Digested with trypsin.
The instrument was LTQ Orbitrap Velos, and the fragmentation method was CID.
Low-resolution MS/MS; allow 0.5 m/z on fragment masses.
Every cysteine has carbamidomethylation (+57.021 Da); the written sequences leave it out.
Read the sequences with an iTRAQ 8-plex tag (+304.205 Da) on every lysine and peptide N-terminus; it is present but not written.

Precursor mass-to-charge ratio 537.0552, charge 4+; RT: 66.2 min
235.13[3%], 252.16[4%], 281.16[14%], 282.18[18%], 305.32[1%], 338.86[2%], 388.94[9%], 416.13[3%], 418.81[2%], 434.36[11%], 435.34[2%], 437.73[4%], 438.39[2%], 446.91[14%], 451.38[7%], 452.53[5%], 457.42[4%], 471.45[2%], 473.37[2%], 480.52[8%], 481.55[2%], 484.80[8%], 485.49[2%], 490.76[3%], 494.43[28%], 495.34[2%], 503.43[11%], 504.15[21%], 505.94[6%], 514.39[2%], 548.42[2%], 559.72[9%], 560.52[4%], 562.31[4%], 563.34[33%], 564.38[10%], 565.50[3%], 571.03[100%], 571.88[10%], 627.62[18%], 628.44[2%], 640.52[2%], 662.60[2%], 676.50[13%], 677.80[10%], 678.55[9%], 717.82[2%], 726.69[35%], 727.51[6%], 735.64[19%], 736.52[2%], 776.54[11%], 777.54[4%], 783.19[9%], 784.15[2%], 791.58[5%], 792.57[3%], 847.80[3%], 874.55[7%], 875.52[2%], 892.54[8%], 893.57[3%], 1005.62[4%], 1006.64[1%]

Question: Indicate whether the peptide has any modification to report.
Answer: No, none to report.

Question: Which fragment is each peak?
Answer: 451.38 -> y1, 776.54 -> y4, 388.94 -> y4 2+, 457.42 -> y5 2+, 514.39 -> y6 2+, 571.03 -> y7 2+, 627.62 -> y8 2+, 677.80 -> y9 2+, 735.64 -> y10 2+, 434.36 -> b1, 563.34 -> b2, 282.18 -> b2 2+, 892.54 -> b5, 1005.62 -> b6, 503.43 -> b6 2+, 559.72 -> b7 2+, 726.69 -> y10-H2O 2+, 874.55 -> b5-H2O, 494.43 -> b6-H2O 2+, 446.91 -> b5 2+ or y9-NH3 3+, 676.50 -> b3 or b9-H2O 2+, 783.19 -> y11-H2O 2+ or b11-NH3 2+, 435.34 -> b1 iso1, 777.54 -> y4 iso1, 875.52 -> b5-H2O iso1, 893.57 -> b5 iso1, 1006.64 -> b6 iso1

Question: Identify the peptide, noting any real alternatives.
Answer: EELDTLLNHPDIK
Reliability: very strong, 99%

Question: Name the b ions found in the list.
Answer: b1, b2, b5, b6 and b7.

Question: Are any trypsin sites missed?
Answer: No missed sites.